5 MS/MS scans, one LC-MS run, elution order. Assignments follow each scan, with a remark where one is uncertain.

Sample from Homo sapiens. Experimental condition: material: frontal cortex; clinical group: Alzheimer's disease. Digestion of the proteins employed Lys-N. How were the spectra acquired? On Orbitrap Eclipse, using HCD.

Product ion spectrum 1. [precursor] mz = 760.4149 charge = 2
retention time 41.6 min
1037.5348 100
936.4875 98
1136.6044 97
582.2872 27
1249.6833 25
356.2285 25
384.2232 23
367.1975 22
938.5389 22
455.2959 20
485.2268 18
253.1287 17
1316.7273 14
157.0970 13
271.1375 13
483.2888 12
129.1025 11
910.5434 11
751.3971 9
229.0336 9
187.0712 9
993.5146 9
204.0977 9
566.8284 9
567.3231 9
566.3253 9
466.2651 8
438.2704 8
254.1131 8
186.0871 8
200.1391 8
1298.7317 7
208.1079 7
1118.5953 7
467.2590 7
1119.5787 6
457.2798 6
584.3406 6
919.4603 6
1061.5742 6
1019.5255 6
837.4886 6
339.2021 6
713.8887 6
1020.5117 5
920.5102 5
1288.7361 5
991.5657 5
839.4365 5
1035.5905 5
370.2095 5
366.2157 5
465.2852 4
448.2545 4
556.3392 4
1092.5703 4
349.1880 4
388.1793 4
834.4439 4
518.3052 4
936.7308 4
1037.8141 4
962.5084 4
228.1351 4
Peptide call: [+27.9949]-KNIVTPRTPPPSQG (probable)
Formula: C66H110N20O21 | Error: -0.1 ppm | Order not shown by the fragments: P11-S12, Q13-G14
Identified fragments: 204.0977 y2, 388.1793 y4, 582.2872 y6, 839.4365 y8, 936.4875 y9, 1037.5348 y10, 1136.6044 y11, 1249.6833 y12, 157.0970 b1, 271.1375 b2, 384.2232 b3, 483.2888 b4, 584.3406 b5, 837.4886 b7, 938.5389 b8, 1035.5905 b9, 518.3052 b9++, 566.8284 b10++, 1316.7273 b12, 186.0871 y2-H2O, 187.0712 y2-NH3, 919.4603 y9-NH3, 1019.5255 y10-H2O, 1020.5117 y10-NH3, 1118.5953 y11-H2O, 1119.5787 y11-NH3, 253.1287 b2-H2O, 254.1131 b2-NH3, 366.2157 b3-H2O, 367.1975 b3-NH3, 465.2852 b4-H2O, 466.2651 b4-NH3, 566.3253 b5-H2O, 1298.7317 b12-H2O, 713.8887 b13-H2O++, 129.1025 a1, 356.2285 a3, 455.2959 a4, 910.5434 a8, 1288.7361 a12, 200.1391 internal-NI-CO, 228.1351 internal-NI

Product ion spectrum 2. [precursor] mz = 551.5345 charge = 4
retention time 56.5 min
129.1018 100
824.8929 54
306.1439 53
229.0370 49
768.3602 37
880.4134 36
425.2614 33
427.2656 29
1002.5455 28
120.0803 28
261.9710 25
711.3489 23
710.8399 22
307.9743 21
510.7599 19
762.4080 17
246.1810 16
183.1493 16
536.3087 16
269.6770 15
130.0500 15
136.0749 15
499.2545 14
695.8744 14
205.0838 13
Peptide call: KAQVQLDSDH[+57.0215]LEEDIHRL (outside chance) / KAQVQLDSD[+57.0215]HLEEDIHRL (outside chance) / KAQVQLDSDHLE[+57.0215]EDIHRL (outside chance)
Localization is not certain.
Identified fragments (first sequence): 425.2614 y3, 269.6770 y4++, 710.8399 y11++, 768.3602 y12++, 824.8929 y13++, 427.2656 b4, 711.3489 b12++, 880.4134 y14-NH3++

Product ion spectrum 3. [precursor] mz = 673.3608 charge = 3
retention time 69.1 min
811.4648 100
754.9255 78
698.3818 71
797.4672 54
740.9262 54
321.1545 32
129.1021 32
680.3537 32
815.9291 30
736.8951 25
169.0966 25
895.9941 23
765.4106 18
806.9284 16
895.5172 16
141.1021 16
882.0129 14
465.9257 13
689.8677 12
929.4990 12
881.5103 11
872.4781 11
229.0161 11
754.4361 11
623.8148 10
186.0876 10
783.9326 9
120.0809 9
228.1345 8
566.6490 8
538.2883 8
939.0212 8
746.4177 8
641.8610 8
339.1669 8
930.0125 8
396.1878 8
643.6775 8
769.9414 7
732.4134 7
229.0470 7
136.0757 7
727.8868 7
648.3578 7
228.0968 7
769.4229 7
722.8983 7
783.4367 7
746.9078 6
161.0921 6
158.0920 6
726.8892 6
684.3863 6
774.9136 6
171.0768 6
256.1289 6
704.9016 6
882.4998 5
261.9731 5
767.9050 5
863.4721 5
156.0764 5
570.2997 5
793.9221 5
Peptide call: KM[+15.9949]N[+0.9840]GRKQSLGELIGTLNAA (probable) / KM[+15.9949]NGRKQ[+0.9840]SLGELIGTLNAA (outside chance)
Localization is not certain.
Formula: C84H148N26O29S | Error: -1.0 ppm | Order not shown by the fragments: K1-E11
Identified fragments (first sequence): 161.0921 y2, 623.8148 b11++, 680.3537 b12++, 736.8951 b13++, 765.4106 b14++, 815.9291 b15++, 872.4781 b16++, 929.4990 b17++, 754.4361 y8-H2O, 727.8868 b13-H2O++, 806.9284 b15-H2O++, 863.4721 b16-H2O++

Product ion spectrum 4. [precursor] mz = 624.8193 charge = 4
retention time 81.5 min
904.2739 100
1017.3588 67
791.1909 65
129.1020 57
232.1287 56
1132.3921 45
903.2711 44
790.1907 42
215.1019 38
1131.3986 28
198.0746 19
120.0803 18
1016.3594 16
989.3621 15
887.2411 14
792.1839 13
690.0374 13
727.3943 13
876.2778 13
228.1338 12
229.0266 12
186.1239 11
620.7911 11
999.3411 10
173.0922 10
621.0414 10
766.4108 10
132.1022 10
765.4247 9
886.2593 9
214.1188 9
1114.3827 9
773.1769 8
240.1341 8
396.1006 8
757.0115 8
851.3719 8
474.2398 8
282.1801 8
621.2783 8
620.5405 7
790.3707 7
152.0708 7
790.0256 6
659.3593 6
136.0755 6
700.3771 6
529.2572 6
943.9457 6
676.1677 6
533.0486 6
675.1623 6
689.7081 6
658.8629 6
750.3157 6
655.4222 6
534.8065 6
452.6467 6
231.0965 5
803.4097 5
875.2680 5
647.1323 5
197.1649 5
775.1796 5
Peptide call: KLLEDRIAEFTTNLTEEEEKS via the M+1 peak (probable)
Formula: C107H175N27O41 | Order not shown by the fragments: K1-E9, F10-T11, T12-N13, E17-S21
Identified fragments: 621.2783 y5, 750.3157 y6, 851.3719 y7, 534.8065 b9++, 658.8629 b11++, 766.4108 b13++, 173.0922 y3-H2O++, 700.3771 b12-H2O++, 120.0803 Imm-F, 659.3593 b11++ isotope

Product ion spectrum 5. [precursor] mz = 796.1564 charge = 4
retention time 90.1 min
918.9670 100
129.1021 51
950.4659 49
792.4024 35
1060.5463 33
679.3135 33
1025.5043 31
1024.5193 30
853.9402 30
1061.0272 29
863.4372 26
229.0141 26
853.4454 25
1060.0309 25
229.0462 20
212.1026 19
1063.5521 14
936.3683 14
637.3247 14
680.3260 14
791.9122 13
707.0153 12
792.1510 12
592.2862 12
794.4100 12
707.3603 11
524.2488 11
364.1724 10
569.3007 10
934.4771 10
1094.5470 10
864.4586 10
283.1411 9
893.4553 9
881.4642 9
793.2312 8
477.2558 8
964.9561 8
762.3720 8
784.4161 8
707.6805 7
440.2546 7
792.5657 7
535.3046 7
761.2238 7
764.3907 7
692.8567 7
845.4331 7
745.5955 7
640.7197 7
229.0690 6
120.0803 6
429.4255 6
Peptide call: KK[+57.0215]VADALTNAVAHVDDMPNALSALSDLHAH (outside chance) / KKVAD[+57.0215]ALTNAVAHVDDMPNALSALSDLHAH (outside chance)
Localization is not certain.
Identified fragments (first sequence): 364.1724 y3, 477.2558 y4, 592.2862 y5, 679.3135 y6, 792.4024 y7, 863.4372 y8, 950.4659 y9, 1063.5521 y10, 535.3046 b10++, 853.4454 b16++, 569.3007 b16+++, 918.9670 b17++, 1024.5193 b19++, 1060.0309 b20++, 845.4331 y8-H2O, 212.1026 internal-PN, 283.1411 internal-PNA, 853.9402 b16++ isotope